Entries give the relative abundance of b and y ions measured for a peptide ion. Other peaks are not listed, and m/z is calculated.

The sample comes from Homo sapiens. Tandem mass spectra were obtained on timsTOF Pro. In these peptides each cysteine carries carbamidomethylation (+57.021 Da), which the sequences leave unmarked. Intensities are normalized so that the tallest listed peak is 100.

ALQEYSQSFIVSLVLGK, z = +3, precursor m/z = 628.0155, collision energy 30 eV
- 416.287|54.1 "y4"
- 605.293|53.2 "b5"
- 616.403|25.0 "y6"
- 715.471|100.0 "y7"
- 828.555|55.7 "y8"
- 1054.484|62.9 "b9"

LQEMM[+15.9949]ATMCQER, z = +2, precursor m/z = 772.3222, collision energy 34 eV
- 242.150|88.5 "b2"
- 304.162|32.7 "y2"
- 371.193|80.5 "b3"
- 592.251|85.8 "y4"
- 649.268|100.0 "b5"
- 720.305|62.8 "b6"
- 723.291|33.6 "y5"
- 824.339|39.8 "y6"
- 1112.424|70.8 "b9"
- 1240.483|54.9 "b10"

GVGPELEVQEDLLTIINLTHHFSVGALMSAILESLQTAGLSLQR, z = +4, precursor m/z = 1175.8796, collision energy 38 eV
- 303.178|46.6 "y2"
- 416.262|53.0 "y3"
- 503.294|100.0 "y4"
- 587.333|35.8 "y11^2+"
- 616.378|28.9 "y5"
- 673.399|80.2 "y6"
- 744.436|78.9 "y7"
- 781.409|15.9 "b8"
- 845.484|23.7 "y8"
- 973.543|16.4 "y9"
- 1086.627|7.8 "y10"
- 1173.659|38.8 "y11"

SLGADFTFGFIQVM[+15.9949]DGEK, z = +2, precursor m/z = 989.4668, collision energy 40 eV
- 258.145|97.2 "b3"
- 591.277|100.0 "b6"
- 694.308|52.3 "y6"
- 822.366|58.0 "y7"
- 896.415|41.1 "b9"
- 1139.540|53.3 "y10"
- 1387.656|47.7 "y12"

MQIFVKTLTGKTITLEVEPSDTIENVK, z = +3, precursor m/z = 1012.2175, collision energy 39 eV
- 566.280|32.8 "y10^2+"
- 619.327|10.6 "b5"
- 624.363|59.8 "b11^2+"
- 703.398|31.2 "y6"
- 736.878|100.0 "y13^2+"
- 781.952|32.8 "b14^2+"
- 838.494|29.6 "b15^2+"
- 952.550|37.6 "b17^2+"
- 961.554|37.0 "b8"
- 1002.510|38.6 "y9"
- 1017.071|52.4 "b18^2+"
- 1062.602|32.3 "b9"
- 1131.553|55.6 "y10"
- 1144.615|45.0 "y21^2+"
- 1230.621|32.3 "y11"

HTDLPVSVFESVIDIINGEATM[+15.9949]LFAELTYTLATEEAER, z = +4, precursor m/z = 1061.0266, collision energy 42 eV
- 304.162|53.7 "y2"
- 354.141|63.5 "b3"
- 375.199|64.1 "y3"
- 375.693|70.9 "b7^2+"
- 425.227|52.7 "b8^2+"
- 467.225|23.6 "b4"
- 498.761|91.6 "b9^2+"
- 504.241|42.4 "y4"
- 563.282|57.1 "b10^2+"
- 564.278|50.7 "b5"
- 606.798|63.0 "b11^2+"
- 633.284|65.0 "y5"
- 642.309|58.6 "y11^2+"
- 656.333|51.2 "b12^2+"
- 663.346|58.6 "b6"
- 712.875|4.9 "b13^2+"
- 734.332|31.5 "y6"
- 750.378|41.9 "b7"
- 770.388|68.0 "b14^2+"
- 798.891|37.4 "y14^2+"
- 805.369|61.1 "y7"
- 826.930|100.0 "b15^2+"
- 849.446|37.4 "b8"
- 883.472|45.3 "b16^2+"
- 918.453|24.6 "y8"
- 996.515|47.8 "b9"
- 1019.500|19.7 "y9"
- 1033.526|24.6 "b19^2+"
- 1053.009|30.5 "y18^2+"
- 1069.044|48.8 "b20^2+"
- 1088.528|40.4 "y19^2+"
- 1119.568|53.7 "b21^2+"
- 1125.557|5.4 "b10"
- 1153.049|63.5 "y20^2+"
- 1181.560|24.6 "y21^2+"
- 1182.564|27.6 "y10"
- 1212.589|52.2 "b11"
- 1238.581|35.0 "y22^2+"
- 1283.611|4.9 "y11"
- 1295.123|53.7 "y23^2+"
- 1652.853|19.2 "b15"

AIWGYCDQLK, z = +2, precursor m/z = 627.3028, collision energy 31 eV
- 388.255|67.8 "y3"
- 428.229|76.5 "b4"
- 503.282|94.8 "y4"
- 591.293|68.7 "b5"
- 663.313|78.3 "y5"
- 826.376|70.5 "y6"
- 883.398|100.0 "y7"
- 1069.477|37.4 "y8"

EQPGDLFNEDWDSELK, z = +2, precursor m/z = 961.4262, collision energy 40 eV
- 258.108|68.0 "b2"
- 260.197|46.7 "y2"
- 389.239|27.1 "y3"
- 476.271|86.9 "y4"
- 527.210|70.5 "b5"
- 591.298|47.5 "y5"
- 640.294|70.5 "b6"
- 777.378|59.8 "y6"
- 787.362|100.0 "b7"
- 892.405|47.5 "y7"
- 1021.447|41.8 "y8"
- 1135.490|80.3 "y9"
- 1282.559|7.4 "y10"
- 1395.643|34.4 "y11"

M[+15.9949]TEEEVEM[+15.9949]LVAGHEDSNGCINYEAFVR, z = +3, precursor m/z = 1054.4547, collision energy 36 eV
- 492.293|68.4 "y4"
- 864.329|60.0 "b7"
- 969.924|100.0 "y17^2+"
- 1011.526|52.6 "y8"
- 1228.578|23.2 "y10"
- 1294.554|32.6 "b11"
- 1335.536|33.7 "b23^2+"